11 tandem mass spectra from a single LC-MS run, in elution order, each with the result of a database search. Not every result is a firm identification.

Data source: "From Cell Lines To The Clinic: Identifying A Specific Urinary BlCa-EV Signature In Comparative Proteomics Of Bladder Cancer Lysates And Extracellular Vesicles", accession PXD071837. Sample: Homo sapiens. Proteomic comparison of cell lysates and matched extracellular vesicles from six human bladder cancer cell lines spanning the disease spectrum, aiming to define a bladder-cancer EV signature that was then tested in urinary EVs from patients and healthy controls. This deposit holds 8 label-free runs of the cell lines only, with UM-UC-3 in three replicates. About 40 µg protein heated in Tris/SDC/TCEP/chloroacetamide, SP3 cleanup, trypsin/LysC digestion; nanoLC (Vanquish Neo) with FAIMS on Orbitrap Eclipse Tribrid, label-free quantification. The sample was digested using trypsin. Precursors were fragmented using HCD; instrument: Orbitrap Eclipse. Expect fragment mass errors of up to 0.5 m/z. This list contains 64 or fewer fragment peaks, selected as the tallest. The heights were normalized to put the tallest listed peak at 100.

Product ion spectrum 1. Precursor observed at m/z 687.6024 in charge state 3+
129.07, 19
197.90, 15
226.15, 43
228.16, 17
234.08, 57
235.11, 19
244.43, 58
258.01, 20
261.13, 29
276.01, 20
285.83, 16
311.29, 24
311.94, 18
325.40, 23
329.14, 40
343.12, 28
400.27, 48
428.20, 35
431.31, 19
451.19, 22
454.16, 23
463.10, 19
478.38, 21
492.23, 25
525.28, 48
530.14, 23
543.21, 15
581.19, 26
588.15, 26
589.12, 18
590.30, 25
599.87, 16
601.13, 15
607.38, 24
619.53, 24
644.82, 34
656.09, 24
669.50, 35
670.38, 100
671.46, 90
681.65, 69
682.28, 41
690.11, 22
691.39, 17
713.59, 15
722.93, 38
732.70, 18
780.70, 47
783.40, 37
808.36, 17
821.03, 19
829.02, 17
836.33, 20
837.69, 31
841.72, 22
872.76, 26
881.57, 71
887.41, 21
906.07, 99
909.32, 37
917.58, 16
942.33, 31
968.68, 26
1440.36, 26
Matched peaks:
mz,ion
129.07,y1-H2O
226.15,b2-H2O
234.08,y2
478.38,y4
590.30,y5-NH3
607.38,y5
644.82,y17(3+)
681.65,p-H2O(3+)
722.93,y12(2+)
780.70,y13(2+)
783.40,b14-H2O(2+)
836.33,y7
837.69,y14(2+)
909.32,y16(2+)
Putative peptide: Q[Deamidated]NGSNDSDRYSDNEEDSK
Confidence in the match: low
Next best: QN[Deamidated]GSNDSDRYSDNEEDSK (low); QNGSN[Deamidated]DSDRYSDNEEDSK (very low)

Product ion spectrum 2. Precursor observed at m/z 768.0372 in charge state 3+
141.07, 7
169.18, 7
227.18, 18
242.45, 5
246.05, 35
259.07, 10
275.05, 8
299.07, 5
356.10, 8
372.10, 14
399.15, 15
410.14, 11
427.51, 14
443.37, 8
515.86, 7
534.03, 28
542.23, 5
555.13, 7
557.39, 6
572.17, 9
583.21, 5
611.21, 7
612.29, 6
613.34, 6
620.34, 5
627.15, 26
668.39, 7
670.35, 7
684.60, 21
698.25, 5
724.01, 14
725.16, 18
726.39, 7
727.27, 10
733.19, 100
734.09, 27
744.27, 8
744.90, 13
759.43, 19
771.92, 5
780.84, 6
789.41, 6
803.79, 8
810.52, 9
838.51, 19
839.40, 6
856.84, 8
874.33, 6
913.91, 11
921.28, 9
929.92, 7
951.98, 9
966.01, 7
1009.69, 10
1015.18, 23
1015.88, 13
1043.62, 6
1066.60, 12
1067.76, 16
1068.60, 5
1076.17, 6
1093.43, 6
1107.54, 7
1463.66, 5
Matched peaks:
mz,ion
141.07,a2
169.18,b2
275.05,y2
372.10,y3
443.37,y4
534.03,y10(2+)
555.13,b5
627.15,y12(2+)
684.60,y13(2+)
724.01,y14-H2O(2+)
733.19,y14(2+)
789.41,y15(2+)
810.52,a8
838.51,b8
839.40,b8 isotope
966.01,b19(2+)
1066.60,y10
1067.76,y20(2+)
1107.54,b11
Putative peptide: APEEQGLLPN[Deamidated]GEPSQHSSAPQK
Confidence in the match: high

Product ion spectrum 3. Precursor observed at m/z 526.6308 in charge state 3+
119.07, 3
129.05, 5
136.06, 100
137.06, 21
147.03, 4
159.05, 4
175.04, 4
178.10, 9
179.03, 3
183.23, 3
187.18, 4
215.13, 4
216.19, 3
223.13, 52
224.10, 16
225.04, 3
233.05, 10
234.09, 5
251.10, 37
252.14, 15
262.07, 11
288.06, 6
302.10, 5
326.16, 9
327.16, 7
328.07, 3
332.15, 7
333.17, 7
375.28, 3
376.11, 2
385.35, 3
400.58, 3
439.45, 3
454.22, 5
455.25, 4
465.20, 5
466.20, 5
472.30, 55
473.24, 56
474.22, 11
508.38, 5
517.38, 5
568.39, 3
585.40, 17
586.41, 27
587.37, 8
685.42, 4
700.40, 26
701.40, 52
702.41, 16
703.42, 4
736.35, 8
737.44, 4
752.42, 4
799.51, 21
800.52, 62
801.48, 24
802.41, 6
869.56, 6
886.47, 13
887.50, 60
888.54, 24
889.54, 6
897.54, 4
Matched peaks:
mz,ion
147.03,y1
454.22,b5-H2O
472.30,b5
517.38,y4
568.39,b6-H2O
586.41,b6
Putative peptide: ATVTVNTSDLGNKKK isolated at M+2
Confidence in the match: low
Next best: TKSRLVNTSENLSK isolated at M+1 (very low)

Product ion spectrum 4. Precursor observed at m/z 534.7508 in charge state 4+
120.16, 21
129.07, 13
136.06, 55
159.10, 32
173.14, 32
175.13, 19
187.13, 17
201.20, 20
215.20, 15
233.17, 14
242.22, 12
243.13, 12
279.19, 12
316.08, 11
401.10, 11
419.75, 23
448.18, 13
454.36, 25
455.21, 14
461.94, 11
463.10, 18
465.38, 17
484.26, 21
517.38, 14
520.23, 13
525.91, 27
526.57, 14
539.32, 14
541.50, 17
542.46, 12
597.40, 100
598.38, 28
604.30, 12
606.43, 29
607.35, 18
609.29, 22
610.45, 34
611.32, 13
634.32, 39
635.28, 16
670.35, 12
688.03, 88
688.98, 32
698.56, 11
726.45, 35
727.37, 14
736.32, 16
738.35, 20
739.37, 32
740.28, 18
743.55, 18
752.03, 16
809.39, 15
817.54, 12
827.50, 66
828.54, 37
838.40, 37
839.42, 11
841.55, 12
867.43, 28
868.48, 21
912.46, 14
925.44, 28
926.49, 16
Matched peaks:
mz,ion
159.10,a2
175.13,y1
187.13,b2
401.10,y3
525.91,b12(2+)
634.32,b14(2+)
698.56,b15(2+)
739.37,y6
740.28,y6 isotope
809.39,b9
867.43,y7 or b18(2+)
Putative peptide: DAPAPAASQPSGC[Carbamidomethyl]GKHNSPER isolated at M+2
Confidence in the match: high

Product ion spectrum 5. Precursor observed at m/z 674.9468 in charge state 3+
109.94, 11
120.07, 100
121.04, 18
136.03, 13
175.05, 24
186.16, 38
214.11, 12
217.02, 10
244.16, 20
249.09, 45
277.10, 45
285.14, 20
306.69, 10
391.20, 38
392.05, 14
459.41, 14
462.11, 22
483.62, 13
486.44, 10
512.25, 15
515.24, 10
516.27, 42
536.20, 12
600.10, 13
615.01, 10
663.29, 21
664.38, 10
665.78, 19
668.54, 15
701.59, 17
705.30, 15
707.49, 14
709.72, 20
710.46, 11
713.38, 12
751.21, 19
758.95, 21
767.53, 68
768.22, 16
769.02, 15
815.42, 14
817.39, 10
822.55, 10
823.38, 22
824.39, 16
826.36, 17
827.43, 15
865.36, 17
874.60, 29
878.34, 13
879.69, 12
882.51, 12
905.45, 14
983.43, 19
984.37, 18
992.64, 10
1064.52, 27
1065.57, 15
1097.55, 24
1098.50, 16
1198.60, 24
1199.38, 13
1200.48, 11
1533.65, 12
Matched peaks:
mz,ion
109.94,immonium H
120.07,immonium F
136.03,immonium Y
175.05,y1
249.09,a2
277.10,b2
391.20,b3
392.05,b3 isotope
516.27,y4
600.10,y9(2+)
663.29,y5
664.38,y5 isotope
709.72,y11(2+)
767.53,y12(2+)
823.38,y6
983.43,y7
1097.55,y8
1098.50,y8 isotope
1198.60,y9
1533.65,y12
Putative peptide: FENVN[Deamidated]GYTNC[Carbamidomethyl]C[Carbamidomethyl]FGFHR
Confidence in the match: medium
Next best: FENVNGYTN[Deamidated]C[Carbamidomethyl]C[Carbamidomethyl]FGFHR (very low)

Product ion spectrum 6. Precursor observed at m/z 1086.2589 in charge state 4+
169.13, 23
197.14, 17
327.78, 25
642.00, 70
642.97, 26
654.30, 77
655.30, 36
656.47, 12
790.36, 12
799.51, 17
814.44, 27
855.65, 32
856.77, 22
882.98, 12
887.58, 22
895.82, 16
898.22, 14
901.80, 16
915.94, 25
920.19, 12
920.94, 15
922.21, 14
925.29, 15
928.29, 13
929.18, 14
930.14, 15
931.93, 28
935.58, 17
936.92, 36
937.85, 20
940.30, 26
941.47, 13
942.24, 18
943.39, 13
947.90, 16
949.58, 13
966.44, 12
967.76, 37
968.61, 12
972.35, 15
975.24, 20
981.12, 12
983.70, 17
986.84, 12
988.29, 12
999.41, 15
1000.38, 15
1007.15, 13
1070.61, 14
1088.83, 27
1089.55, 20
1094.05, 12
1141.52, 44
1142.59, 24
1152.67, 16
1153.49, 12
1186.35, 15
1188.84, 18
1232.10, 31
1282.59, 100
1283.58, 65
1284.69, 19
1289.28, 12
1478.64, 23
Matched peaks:
mz,ion
327.78,y6(2+)
642.00,y12(2+)
654.30,y6
655.30,y6 isotope
799.51,b16(2+)
814.44,y7
855.65,b17(2+)
966.44,b19(2+)
999.41,y9 or b9
1141.52,b11
1142.59,b11 isotope
1282.59,y12
1283.58,y12 isotope
1478.64,y14
Putative peptide: SAQPSPHYMAAPSSGQIYGSGPQGYNTQPVPVSGQC[Carbamidomethyl]PPPSTR isolated at M+1
Confidence in the match: fairly high

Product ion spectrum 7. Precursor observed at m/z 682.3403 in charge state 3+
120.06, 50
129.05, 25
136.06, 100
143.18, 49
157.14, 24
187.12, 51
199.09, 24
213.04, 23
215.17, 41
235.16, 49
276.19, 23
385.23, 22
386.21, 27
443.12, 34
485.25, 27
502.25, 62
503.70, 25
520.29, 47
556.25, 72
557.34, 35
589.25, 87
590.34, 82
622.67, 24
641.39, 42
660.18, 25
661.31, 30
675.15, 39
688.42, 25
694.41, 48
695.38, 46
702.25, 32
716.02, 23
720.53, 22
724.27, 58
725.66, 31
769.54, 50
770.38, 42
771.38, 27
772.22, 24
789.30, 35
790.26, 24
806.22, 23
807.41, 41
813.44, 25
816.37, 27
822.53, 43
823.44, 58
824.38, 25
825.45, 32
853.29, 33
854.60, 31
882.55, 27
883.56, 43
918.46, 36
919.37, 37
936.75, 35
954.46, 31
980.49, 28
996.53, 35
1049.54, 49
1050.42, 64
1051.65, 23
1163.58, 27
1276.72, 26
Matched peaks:
mz,ion
129.05,a1
143.18,b2(2+)
157.14,y1-H2O
641.39,b5
660.18,y5
789.30,y6
806.22,b13-H2O(2+)
823.44,y13(2+)
883.56,b7
918.46,y7
996.53,b8
1049.54,y8
Putative peptide: RQDQLQ[Deamidated]LLMEEQDLER
Confidence in the match: low
Next best: RQDQLQLLMEEQDLER isolated at M+1 (very low); RQDQLQLLMEEQ[Deamidated]DLER (very low)

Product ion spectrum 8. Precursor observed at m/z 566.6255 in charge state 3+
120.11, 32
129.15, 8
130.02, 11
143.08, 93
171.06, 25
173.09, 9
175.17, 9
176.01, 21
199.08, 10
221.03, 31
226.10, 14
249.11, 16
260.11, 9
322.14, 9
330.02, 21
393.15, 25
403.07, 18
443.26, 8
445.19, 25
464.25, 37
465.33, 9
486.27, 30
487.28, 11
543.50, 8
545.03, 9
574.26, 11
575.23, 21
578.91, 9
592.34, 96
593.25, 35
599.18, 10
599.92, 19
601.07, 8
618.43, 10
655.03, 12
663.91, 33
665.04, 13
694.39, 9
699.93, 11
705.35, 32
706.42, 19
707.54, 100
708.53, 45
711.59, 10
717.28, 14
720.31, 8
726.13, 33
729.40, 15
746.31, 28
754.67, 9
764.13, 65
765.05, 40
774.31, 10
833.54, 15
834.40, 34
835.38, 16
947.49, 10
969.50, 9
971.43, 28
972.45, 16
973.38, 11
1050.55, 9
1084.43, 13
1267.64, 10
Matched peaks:
mz,ion
129.15,y1-H2O
130.02,y1-NH3
143.08,a2
171.06,b2
260.11,y2
445.19,y4
486.27,y8(2+)
599.18,y10(2+)
663.91,y11(2+)
707.54,y12(2+)
720.31,y6
764.13,y13(2+)
834.40,y7
835.38,y7 isotope
971.43,y8
972.45,y8 isotope
1084.43,y9
Putative peptide: GLLSELLHNC[Carbamidomethyl]DGQLK isolated at M+1
Confidence in the match: medium
Next best: GLLSELLHN[Deamidated]C[Carbamidomethyl]DGQLK (very low)

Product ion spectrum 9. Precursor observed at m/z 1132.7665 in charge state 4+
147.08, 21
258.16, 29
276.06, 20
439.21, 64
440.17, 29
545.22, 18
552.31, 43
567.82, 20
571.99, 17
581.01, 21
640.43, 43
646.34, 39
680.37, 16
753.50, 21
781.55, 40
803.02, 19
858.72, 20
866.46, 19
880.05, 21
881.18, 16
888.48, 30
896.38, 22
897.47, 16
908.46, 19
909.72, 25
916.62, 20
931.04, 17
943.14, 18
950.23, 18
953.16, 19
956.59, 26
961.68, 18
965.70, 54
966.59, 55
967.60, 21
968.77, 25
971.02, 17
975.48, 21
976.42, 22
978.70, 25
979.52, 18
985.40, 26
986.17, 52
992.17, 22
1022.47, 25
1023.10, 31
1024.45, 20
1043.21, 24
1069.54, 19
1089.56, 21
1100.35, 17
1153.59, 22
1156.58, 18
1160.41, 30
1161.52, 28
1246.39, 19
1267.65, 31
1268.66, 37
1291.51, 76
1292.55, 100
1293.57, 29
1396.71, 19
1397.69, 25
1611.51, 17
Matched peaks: nothing assigned
Putative peptide: not identified

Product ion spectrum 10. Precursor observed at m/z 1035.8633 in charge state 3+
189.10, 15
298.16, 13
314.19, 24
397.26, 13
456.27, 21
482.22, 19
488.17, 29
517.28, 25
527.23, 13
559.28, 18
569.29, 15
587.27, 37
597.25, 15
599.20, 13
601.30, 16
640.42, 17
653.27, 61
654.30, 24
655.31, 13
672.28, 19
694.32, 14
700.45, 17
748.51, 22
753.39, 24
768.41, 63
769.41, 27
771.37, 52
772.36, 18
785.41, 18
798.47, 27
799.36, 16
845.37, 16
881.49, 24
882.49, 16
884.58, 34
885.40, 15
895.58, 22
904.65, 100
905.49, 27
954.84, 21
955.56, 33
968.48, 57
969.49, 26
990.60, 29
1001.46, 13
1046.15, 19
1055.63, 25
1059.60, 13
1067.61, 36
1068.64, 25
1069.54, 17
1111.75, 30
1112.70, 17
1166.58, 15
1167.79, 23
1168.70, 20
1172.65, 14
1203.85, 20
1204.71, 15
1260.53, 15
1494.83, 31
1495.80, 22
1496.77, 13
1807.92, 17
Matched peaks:
mz,ion
189.10,b2
482.22,y4
488.17,b5
559.28,a6
569.29,b6-H2O
587.27,b6
653.27,y6
654.30,y6 isotope
700.45,b7
753.39,b8-H2O
768.41,y7
769.41,y7 isotope
771.37,b8
772.36,b8 isotope
798.47,y15(2+)
881.49,y8
882.49,y8 isotope
884.58,b9
885.40,b9 isotope
895.58,y17-H2O(2+)
904.65,y17(2+)
954.84,y18(2+)
968.48,y9
969.49,y9 isotope
990.60,y19(2+)
1046.15,y20-H2O(2+)
1067.61,y10
1068.64,y10 isotope
1111.75,y21(2+)
1166.58,y11
1203.85,y23(2+)
1260.53,y24(2+)
1494.83,y14
1495.80,y14 isotope
1807.92,y17
Putative peptide: MGVEAVIALLEATPDTPAC[Carbamidomethyl]VVSLN[Deamidated]GNHAVR
Confidence in the match: medium
Next best: MGVEAVIALLEATPDTPAC[Carbamidomethyl]VVSLNGN[Deamidated]HAVR (very low)

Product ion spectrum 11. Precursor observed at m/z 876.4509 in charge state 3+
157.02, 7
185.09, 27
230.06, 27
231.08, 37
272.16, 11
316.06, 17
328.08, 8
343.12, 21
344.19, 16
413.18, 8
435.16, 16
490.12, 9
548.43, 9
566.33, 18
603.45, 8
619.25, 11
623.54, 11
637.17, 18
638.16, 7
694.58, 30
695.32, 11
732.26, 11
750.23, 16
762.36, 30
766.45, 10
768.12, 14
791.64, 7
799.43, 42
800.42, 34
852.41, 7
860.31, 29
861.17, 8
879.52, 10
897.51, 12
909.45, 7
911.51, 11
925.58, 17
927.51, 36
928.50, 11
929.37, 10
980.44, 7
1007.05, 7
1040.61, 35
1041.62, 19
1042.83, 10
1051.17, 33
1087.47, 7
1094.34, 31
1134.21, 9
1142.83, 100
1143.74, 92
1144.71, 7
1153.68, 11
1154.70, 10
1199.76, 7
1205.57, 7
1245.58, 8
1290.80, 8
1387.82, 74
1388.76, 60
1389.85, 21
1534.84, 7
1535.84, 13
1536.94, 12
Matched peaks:
mz,ion
231.08,b2
413.18,a4
490.12,y3
603.45,y4
694.58,y11(2+)
762.36,y19(3+)
768.12,y12(2+)
799.43,y6
860.31,y14(2+)
925.58,y15(2+)
927.51,y7
928.50,y7 isotope
980.44,b9
1007.05,y16(2+)
1040.61,y8
1041.62,y8 isotope
1094.34,y18(2+)
1142.83,y19(2+)
1153.68,y9
1290.80,y10
1387.82,y11
1388.76,y11 isotope
1534.84,y12
Putative peptide: N[Deamidated]DIPSSYMALFPHLLQPVLWER
Confidence in the match: medium